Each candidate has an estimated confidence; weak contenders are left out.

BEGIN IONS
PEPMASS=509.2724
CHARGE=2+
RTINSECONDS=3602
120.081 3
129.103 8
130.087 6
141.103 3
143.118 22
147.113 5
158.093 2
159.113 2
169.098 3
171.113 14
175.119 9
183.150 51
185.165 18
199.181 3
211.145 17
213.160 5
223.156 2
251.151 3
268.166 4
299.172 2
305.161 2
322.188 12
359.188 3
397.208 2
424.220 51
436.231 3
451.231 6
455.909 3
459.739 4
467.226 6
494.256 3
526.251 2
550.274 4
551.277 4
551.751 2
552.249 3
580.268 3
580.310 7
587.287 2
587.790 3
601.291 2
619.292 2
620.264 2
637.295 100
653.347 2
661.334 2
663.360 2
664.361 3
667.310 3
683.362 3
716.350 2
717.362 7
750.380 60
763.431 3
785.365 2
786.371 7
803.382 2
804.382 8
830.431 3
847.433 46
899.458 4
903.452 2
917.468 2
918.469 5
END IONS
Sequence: VAPLGEEFR - 99%
Modified residues: none
Formula: C46H72N12O14
Monoisotopic mass: 1016.5291 Da
Mass error: +1.1 ppm
Backbone bonds with an ion: 8 of 8
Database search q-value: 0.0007
Protein: Apolipoprotein A-I (APOA1, P15497)
Organism: Bos taurus
Explained peaks: immonium F (120.081) | internal AP-CO (141.103) | a2 (143.118) | y1-NH3 (158.093) | internal AP (169.098) | b2 (171.113) | y1 (175.119) | internal PL-CO (183.150) | internal PL (211.145) | b3 (268.166) | y2-NH3 (305.161) | y2 (322.188) | internal PLGE (397.208) | y7 2+ (424.220) | y3 (451.231) | y8 2+ (459.739) | internal PLGEE (526.251) | y4 (580.268) | y5-NH3 (620.264) | y5 (637.295) | y6 (750.380) | y7 (847.433) | y8 (918.469)

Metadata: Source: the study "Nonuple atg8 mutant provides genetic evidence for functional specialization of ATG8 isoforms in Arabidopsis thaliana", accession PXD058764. Species: Arabidopsis thaliana. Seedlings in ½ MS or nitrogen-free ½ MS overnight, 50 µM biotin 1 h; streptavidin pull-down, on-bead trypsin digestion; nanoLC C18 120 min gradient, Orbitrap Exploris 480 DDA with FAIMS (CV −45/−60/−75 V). Recorded for this sample: strain: Col-0; material: seedlings, 7-day-old; extract: streptavidin pull-down of biotinylated proteins, on-bead trypsin digest. Digestion enzyme: trypsin. Instrument: Orbitrap Exploris 480 (fragmentation by HCD).